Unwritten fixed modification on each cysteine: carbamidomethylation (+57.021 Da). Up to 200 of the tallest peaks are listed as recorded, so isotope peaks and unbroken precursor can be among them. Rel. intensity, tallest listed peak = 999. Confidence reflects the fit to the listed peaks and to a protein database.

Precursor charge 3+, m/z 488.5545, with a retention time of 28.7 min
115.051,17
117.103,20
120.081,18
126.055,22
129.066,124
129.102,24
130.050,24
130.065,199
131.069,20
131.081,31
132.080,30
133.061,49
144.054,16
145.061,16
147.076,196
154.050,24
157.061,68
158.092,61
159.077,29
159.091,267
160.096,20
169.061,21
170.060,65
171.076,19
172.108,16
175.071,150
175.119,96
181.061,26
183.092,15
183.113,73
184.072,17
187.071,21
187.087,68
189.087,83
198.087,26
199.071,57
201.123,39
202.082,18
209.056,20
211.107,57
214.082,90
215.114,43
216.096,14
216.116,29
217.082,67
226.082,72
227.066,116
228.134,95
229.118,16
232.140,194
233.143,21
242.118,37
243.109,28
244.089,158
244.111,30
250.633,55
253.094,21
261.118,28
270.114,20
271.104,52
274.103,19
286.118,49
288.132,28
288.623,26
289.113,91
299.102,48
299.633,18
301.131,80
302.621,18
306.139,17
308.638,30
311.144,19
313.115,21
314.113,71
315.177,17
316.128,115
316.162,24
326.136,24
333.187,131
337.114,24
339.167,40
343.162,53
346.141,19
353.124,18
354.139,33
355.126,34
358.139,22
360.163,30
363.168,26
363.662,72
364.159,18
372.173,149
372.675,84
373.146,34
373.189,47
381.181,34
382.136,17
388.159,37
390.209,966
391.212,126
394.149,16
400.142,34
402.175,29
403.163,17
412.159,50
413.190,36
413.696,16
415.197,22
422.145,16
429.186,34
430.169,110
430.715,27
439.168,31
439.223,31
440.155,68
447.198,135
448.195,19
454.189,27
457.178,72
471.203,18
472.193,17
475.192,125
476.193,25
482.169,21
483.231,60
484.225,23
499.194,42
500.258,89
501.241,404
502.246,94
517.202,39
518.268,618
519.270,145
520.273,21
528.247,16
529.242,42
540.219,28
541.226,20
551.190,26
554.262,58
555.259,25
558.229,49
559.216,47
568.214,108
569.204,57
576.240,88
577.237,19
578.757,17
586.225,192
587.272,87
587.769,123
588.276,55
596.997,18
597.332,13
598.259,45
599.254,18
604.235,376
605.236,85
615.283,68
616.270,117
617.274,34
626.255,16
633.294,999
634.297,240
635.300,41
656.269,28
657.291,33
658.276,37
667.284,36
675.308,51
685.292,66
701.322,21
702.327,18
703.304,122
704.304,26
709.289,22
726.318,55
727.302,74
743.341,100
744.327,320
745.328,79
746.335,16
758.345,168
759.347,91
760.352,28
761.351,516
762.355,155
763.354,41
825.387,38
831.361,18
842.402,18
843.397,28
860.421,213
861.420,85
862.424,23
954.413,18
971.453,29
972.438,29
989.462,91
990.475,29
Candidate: SSGGWEVQDQGTGR
Estimated probability: 99%
Modifications: none; Molecular formula: C59H90N20O24; Theoretical neutral mass: 1462.6437 Da; Cleavages seen: 11 of 13; Organism: Homo sapiens; Precursor neutral mass: 1462.642 Da
Peak labels: 115.051 is int. GG, 131.081 is int. GT-CO, 145.061 is int. SG, 147.076 is a2, 157.061 is b2-H2O, 158.092 is y1-NH3, 159.077 is int. GT, 159.091 is immonium W, 160.096 is immonium W M+1, 175.071 is b2, 175.119 is y1, 184.072 is int. SGG-H2O, 198.087 is int. GTG-H2O, 201.123 is int. EV-CO, 202.082 is int. SGG, 211.107 is int. EV-H2O, 214.082 is b3-H2O, 215.114 is y2-NH3, 216.096 is int. GTG, 228.134 is int. VQ, 229.118 is int. EV, 232.140 is y2, 233.143 is y2 M+1, 250.633 is y5-H2O(2+), 261.118 is a4, 271.104 is b4-H2O, 288.132 is int. WE-CO, 289.113 is b4, 301.131 is int. GGW, 308.638 is y6-NH3(2+), 315.177 is y3-H2O, 316.128 is int. WE, 316.162 is y3-NH3, 333.187 is y3, 343.162 is int. VQD, 372.173 is y7-H2O(2+), 372.675 is y7-H2O(2+) M+1, 381.181 is y7(2+), 388.159 is int. SGGW, 390.209 is y4, 391.212 is y4 M+1, 415.197 is int. WEV, 430.169 is int. GGWE, 430.715 is y8(2+), 447.198 is a5, 457.178 is b5-H2O, 475.192 is b5, 476.193 is b5 M+1, 500.258 is y5-H2O, 501.241 is y5-NH3, 502.246 is y5-NH3 M+1, 518.268 is y5, 519.270 is y5 M+1, 520.273 is y5 M+2, 576.240 is a6, 577.237 is a6 M+1, 586.225 is b6-H2O, 604.235 is b6, 605.236 is b6 M+1, 615.283 is y6-H2O, 616.270 is y6-NH3, 617.274 is y6-NH3 M+1, 633.294 is y6, 634.297 is y6 M+1, 635.300 is y6 M+2, 675.308 is a7, 685.292 is b7-H2O, 703.304 is b7, 704.304 is b7 M+1, 743.341 is y7-H2O, 744.327 is y7-NH3, 745.328 is y7-NH3 M+1, 746.335 is y7-NH3 M+2, 761.351 is y7, 762.355 is y7 M+1, 763.354 is y7 M+2, 831.361 is b8, 842.402 is y8-H2O, 843.397 is y8-NH3, 860.421 is y8, 861.420 is y8 M+1, 862.424 is y8 M+2, 971.453 is y9-H2O, 972.438 is y9-NH3, 989.462 is y9

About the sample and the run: The sample is from Homo sapiens. The proteins were cleaved with trypsin. Peptide fragmentation: HCD.